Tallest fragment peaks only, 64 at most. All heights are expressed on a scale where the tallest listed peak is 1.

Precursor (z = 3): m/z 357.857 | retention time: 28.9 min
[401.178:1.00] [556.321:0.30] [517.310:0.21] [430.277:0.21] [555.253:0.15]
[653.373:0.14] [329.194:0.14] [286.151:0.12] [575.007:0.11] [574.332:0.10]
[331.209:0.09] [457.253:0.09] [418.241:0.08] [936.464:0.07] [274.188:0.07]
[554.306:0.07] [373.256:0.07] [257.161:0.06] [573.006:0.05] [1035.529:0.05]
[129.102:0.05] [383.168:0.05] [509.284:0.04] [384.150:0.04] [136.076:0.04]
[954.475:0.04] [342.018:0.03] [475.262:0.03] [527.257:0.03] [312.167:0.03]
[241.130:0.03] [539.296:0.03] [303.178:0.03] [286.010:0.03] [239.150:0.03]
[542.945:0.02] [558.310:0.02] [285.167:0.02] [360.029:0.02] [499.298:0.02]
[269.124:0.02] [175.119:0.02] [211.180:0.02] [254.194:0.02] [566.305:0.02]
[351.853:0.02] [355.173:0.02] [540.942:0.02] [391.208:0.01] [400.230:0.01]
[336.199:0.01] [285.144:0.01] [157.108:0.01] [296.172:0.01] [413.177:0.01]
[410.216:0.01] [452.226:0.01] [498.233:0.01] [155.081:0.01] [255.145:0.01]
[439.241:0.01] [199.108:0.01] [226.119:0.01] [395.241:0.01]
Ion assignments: {"401.178": "b3", "556.321": "y6-H2O", "517.310": "y5", "430.277": "y4", "555.253": "b5", "653.373": "y7-H2O", "286.151": "b2", "574.332": "y6", "936.464": "b9-H2O", "274.188": "y2", "554.306": "int(PGSGVR)", "373.256": "y3", "257.161": "y2-NH3", "383.168": "b3-H2O", "384.150": "b3-NH3", "954.475": "b9", "527.257": "a5", "499.298": "y5-H2O", "269.124": "b2-NH3", "351.853": "prec-H2O 3+", "400.230": "int(SGVR)", "336.199": "y7 2+", "498.233": "b4", "155.081": "int(PG)"}
Peptide call: REDPGSGVRV (confidence 0.99)
Modifications: none | Calculated monoisotopic mass: 1070.5469 Da | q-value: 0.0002 | Protein match: Uncharacterized protein KIAA1671 (KIAA1671, Q9BY89) | Residues: 1353-1362 | Protein's organism: Homo sapiens | Order taken from the database: R1-E2

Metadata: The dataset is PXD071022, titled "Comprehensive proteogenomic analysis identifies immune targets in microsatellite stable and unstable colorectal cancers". Taxon: Homo sapiens. Conditions of this sample: material: primary tumor tissue (large intestine); clinical group: mucinous adenocarcinoma; extract: HLA class I peptides (W6/32 immunoprecipitation). Was there a digestion step? No, the peptides were measured without protease treatment. Acquisition was done on Orbitrap Ascend.